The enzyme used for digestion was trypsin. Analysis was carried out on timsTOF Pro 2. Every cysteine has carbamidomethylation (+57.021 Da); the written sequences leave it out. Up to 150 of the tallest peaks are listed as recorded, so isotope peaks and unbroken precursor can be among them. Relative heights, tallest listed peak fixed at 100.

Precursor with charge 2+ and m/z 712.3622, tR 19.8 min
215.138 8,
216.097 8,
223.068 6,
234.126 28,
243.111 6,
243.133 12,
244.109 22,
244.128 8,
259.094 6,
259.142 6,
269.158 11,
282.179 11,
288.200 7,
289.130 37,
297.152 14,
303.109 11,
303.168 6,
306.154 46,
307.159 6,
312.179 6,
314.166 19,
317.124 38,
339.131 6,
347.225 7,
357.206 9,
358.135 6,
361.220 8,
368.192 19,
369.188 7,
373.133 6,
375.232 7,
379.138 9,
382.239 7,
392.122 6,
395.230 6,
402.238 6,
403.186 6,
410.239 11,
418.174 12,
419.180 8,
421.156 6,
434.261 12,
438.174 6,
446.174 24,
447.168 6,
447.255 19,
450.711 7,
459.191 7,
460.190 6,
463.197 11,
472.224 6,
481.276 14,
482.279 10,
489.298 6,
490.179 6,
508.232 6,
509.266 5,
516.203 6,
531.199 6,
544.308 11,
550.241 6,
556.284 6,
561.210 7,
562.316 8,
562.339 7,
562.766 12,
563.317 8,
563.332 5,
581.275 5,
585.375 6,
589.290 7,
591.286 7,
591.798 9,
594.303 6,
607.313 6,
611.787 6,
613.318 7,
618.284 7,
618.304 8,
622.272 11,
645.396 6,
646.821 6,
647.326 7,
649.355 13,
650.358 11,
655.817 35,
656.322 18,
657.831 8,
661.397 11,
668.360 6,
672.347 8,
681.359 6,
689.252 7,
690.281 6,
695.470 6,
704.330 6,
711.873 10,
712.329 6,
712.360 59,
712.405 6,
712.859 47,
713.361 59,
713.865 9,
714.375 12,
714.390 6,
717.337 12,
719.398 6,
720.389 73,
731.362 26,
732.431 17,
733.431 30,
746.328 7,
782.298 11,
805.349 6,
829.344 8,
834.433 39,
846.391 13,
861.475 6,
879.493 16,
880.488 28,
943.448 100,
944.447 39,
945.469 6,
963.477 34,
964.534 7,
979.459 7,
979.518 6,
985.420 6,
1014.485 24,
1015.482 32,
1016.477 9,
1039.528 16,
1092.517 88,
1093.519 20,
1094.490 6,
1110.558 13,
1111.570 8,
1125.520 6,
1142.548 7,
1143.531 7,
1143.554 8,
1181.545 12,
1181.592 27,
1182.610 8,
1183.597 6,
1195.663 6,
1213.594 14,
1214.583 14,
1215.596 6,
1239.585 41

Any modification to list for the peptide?
No modifications to list.

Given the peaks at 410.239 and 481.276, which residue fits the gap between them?
Delta = 71.037; match: alanine (A) (residue mass 71.037).

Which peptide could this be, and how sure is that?
LPAQAPDLEDAQR, 99%

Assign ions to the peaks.
| m/z | ion |
|---|---|
| 943.448 | y8 |
| 713.361 | parent++ iso2 |
| 712.360 | parent++ |
| 712.859 | parent++ iso1 |
| 944.447 | y8 iso1 |
| 655.817 | y12++ |
| 731.362 | y6 |
| 1014.485 | y9 |
| 656.322 | y12++ iso1 |
| 1213.594 | y11 |
| 481.276 | b5 |
| 846.391 | y7 |
| 562.766 | y10-H2O++ |
| 410.239 | b4 |
| 282.179 | b3 |
| 713.865 | parent++ iso3 |
| 1143.554 | y10 iso1 |
| 618.284 | y5 |
| 1142.548 | y10 |
| 647.326 | y12-H2O++ iso1 |
| 646.821 | y12-H2O++ |
| 1125.520 | y10-NH3 |
| 472.224 | y8++ |

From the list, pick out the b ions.
b3, b4 and b5.

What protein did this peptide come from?
FYVE, RhoGEF and PH domain-containing protein 2 (Fgd2, Q8BY35), residues 263 to 275.

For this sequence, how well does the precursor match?
From the calculated m/z, 712.3624, an error of -0.3 ppm follows.